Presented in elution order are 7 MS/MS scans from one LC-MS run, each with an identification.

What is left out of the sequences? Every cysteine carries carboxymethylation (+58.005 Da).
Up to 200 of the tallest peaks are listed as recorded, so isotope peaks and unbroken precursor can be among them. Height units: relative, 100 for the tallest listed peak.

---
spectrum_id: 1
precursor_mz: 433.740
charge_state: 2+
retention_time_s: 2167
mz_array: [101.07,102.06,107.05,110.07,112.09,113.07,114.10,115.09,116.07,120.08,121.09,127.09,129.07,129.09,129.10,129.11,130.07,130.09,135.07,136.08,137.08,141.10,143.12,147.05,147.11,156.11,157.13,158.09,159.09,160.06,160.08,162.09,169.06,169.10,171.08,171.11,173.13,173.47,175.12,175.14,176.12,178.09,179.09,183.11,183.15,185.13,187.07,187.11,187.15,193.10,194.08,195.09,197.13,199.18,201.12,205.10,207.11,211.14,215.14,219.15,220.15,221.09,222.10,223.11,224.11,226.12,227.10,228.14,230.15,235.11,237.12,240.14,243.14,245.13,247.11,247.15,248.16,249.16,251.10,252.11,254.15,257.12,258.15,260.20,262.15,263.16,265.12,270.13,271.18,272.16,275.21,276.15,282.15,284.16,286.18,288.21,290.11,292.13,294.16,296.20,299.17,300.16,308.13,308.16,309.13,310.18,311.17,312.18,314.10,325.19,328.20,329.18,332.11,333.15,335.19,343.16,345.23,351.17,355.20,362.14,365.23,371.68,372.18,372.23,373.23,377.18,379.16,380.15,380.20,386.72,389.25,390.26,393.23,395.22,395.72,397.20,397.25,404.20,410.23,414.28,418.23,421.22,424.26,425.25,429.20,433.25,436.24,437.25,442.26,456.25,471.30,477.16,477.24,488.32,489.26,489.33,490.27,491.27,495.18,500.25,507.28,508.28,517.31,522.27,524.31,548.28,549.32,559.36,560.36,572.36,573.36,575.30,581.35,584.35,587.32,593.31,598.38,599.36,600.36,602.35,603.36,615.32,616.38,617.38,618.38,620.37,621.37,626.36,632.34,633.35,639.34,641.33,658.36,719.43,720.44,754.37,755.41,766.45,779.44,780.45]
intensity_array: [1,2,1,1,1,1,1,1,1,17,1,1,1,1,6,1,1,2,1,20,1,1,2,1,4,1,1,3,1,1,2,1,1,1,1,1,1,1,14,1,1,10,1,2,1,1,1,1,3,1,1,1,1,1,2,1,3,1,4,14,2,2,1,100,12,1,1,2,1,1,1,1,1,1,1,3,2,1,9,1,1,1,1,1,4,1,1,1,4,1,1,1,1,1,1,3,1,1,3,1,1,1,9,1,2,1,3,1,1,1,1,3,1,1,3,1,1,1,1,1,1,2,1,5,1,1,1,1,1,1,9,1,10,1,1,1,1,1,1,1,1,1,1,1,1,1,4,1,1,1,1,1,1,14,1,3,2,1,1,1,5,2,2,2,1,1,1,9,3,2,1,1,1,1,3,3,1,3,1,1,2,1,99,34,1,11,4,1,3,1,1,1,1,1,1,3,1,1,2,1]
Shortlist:
* SYGAVTLR: 99%
Annotated peaks:
175.12  y1 +R
288.21  y2 +L
389.25  y3 +T
488.32  y4 +V
559.36  y5 +A
616.38  y6 +G
779.44  y7 +Y
251.10  b2 +SY
308.13  b3 +G
379.16  b4 +A
158.09  y1-NH3
271.18  y2-NH3
372.23  y3-NH3
471.30  y4-NH3
598.38  y6-H2O
599.36  y6-NH3
290.11  b3-H2O
223.11  a2
351.17  a4
101.07  GA-CO internal
129.07  GA internal
143.12  AV-CO internal
171.11  AV internal
173.13  VT-CO internal
183.11  VT-H2O internal
187.15  TL-CO internal
193.10  YG-CO internal
197.13  TL-H2O internal
201.12  VT internal
215.14  TL internal
221.09  YG internal
228.14  GAV internal
254.15  AVT-H2O internal
272.16  AVT internal
292.13  YGA internal
329.18  GAVT internal
112.09  Imm-R-NH3
129.11  Imm-R
136.08  Imm-Y
137.08  Imm-Y isotope
176.12  y1 isotope
222.10  YG internal isotope
224.11  a2 isotope
252.11  b2 isotope
309.13  b3 isotope
390.26  y3 isotope
489.33  y4 isotope
560.36  y5 isotope
600.36  y6-NH3 isotope
617.38  y6 isotope
618.38  y6 2nd isotope
780.45  y7 isotope
Probably mixed in: FVIATSTK [z=2] - y1 147.11, b2 247.15, y2 248.16, y3 335.19, y4 436.24, y5 507.28, y6 620.37, y7 719.43

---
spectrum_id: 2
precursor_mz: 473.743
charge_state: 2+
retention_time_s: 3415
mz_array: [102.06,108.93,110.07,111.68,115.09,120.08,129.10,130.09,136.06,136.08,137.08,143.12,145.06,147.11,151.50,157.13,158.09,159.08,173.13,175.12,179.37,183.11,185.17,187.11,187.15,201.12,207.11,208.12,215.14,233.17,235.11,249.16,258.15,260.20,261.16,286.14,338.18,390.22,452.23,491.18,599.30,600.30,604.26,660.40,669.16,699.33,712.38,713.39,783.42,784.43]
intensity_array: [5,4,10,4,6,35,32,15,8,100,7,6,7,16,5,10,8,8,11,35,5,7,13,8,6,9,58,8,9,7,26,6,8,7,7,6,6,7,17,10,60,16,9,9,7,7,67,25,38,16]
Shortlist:
* YAIFNYR: 99%
Annotated peaks:
175.12  y1 +R
338.18  y2 +Y
452.23  y3 +N
599.30  y4 +F
712.38  y5 +I
783.42  y6 +A
235.11  b2 +YA
158.09  y1-NH3
207.11  a2
233.17  IF-CO internal
261.16  IF internal
120.08  Imm-F
136.08  Imm-Y
137.08  Imm-Y isotope
208.12  a2 isotope
600.30  y4 isotope
713.39  y5 isotope
784.43  y6 isotope

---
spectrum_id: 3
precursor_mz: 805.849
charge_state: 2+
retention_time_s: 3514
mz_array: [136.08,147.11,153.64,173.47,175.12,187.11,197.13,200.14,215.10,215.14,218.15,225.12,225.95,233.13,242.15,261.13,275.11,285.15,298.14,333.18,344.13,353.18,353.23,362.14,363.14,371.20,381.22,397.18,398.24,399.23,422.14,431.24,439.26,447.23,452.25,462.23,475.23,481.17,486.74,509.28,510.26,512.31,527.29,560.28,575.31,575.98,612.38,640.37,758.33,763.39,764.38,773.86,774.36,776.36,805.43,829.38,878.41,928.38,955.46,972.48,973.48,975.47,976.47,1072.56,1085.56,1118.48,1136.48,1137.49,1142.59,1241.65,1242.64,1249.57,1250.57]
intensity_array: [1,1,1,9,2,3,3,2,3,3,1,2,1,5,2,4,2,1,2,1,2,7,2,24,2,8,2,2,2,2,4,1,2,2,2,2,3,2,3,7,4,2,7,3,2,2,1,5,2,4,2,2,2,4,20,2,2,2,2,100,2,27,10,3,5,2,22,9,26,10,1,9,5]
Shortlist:
* DVM[Oxidation]ICPDTSLEDAK: 99%
Annotated peaks:
147.11  y1 +K
218.15  y2 +A
333.18  y3 +D
462.23  y4 +E
575.31  y5 +L
763.39  y7 +TS
878.41  y8 +D
975.47  y9 +P
1136.48  y10 +C
1249.57  y11 +I
215.10  b2 +DV
362.14  b3 +M[Oxidation]
475.23  b4 +I
200.14  y2-H2O
1118.48  y10-H2O
298.14  b3-CH4SO
344.13  b3-H2O
187.11  a2
447.23  a4
773.86  precursor-CH4SO++
422.14  M[Oxidation]IC internal
363.14  b3 isotope
764.38  y7 isotope
774.36  precursor-CH4SO++ isotope
976.47  y9 isotope
1137.49  y10 isotope
1250.57  y11 isotope
Probably mixed in: ELQVGIPVTDEAGQR [z=2] - y1 175.12, b3 371.20, y4 431.24, b5 527.29, y5 560.28, b6 640.37, y7 776.36, y9 972.48, y10 1085.56, y11 1142.59, y12 1241.65

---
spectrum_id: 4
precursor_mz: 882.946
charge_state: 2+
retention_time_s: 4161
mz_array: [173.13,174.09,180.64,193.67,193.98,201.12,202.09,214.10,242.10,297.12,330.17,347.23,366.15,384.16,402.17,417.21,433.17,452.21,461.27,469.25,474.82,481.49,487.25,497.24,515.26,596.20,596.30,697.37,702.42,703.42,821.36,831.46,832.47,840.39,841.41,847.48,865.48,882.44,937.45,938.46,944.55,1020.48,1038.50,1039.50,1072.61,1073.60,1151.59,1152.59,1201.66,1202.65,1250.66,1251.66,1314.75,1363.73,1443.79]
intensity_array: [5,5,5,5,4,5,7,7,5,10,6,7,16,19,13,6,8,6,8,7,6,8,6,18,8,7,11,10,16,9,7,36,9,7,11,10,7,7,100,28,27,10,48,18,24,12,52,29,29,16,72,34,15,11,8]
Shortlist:
* EANSIVITPGYGLCAAK: 90%
Annotated peaks:
840.39  y8
937.45  y9 +P
1038.50  y10 +T
1151.59  y11 +I
1250.66  y12 +V
1363.73  y13 +I
402.17  b4
515.26  b5 +I
201.12  y2-NH3
433.17  y4-NH3
1020.48  y10-H2O
297.12  b3-H2O
384.16  b4-H2O
497.24  b5-H2O
487.25  a5
174.09  NS-CO internal
202.09  NS internal
938.46  y9 isotope
1039.50  y10 isotope
1152.59  y11 isotope
1251.66  y12 isotope

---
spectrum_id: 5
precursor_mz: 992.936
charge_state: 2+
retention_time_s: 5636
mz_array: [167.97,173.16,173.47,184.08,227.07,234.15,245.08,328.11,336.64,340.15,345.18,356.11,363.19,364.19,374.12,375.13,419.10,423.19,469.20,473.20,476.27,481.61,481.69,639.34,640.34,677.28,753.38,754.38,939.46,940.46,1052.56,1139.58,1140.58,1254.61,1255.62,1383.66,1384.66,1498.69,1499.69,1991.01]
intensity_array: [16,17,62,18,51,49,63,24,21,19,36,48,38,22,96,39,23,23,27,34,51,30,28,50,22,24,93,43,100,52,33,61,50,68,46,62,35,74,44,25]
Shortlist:
* EDELDEDSLWNYIESK: 99%
Annotated peaks:
234.15  y2 +SK
363.19  y3 +E
476.27  y4 +I
639.34  y5 +Y
753.38  y6 +N
939.46  y7 +W
1052.56  y8 +L
1139.58  y9 +S
1254.61  y10 +D
1383.66  y11 +E
1498.69  y12 +D
245.08  b2 +ED
374.12  b3 +E
345.18  y3-H2O
227.07  b2-H2O
356.11  b3-H2O
469.20  b4-H2O
473.20  DELD internal
375.13  b3 isotope
754.38  y6 isotope
940.46  y7 isotope
1140.58  y9 isotope
1255.62  y10 isotope
1384.66  y11 isotope
1499.69  y12 isotope

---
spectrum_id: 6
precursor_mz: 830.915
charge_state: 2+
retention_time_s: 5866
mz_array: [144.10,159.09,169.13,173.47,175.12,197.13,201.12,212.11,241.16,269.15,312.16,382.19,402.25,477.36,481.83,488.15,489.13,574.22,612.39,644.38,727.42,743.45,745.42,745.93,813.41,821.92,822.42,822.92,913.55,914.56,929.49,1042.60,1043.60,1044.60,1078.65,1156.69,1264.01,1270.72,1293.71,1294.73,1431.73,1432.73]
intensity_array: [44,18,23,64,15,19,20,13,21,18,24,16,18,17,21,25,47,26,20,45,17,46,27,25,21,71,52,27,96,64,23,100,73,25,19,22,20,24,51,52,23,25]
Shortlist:
* QTCDIEGLVELLNR: 99%
Annotated peaks:
175.12  y1 +R
402.25  y3 +LN
644.38  y5 +EL
743.45  y6 +V
913.55  y8 +GL
1042.60  y9 +E
1270.72  y11 +DI
1431.73  y12 +C
212.11  b2-H2O
488.15  b4-H2O
489.13  b4-NH3
821.92  precursor-H2O++
822.42  precursor-H2O++ isotope
822.92  precursor-H2O++ 2nd isotope
914.56  y8 isotope
1043.60  y9 isotope
1044.60  y9 2nd isotope
1432.73  y12 isotope

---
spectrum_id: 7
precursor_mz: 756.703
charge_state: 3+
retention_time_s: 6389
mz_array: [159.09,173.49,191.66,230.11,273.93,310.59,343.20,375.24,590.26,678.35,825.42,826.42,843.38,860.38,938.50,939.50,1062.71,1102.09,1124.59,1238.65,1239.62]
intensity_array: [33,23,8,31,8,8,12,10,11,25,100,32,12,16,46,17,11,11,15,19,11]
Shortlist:
* TQIVDCAAVANWIFSSELSR: 90%
Annotated peaks:
375.24  y3 +LSR
678.35  y6 +SSE
825.42  y7 +F
938.50  y8 +I
1124.59  y9 +W
1238.65  y10 +N
230.11  b2 +TQ
343.20  b3 +I
860.38  b8
159.09  Imm-W
826.42  y7 isotope
939.50  y8 isotope

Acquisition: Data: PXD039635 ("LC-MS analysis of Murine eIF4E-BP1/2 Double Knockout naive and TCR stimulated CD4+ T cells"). The material is from Mus musculus. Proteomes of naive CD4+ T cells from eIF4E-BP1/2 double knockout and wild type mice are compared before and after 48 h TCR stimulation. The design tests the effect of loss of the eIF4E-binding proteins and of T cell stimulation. Recorded for this sample: material: CD4+ T cells. Proteolytic enzyme: trypsin. The mass spectrometer was Orbitrap Fusion.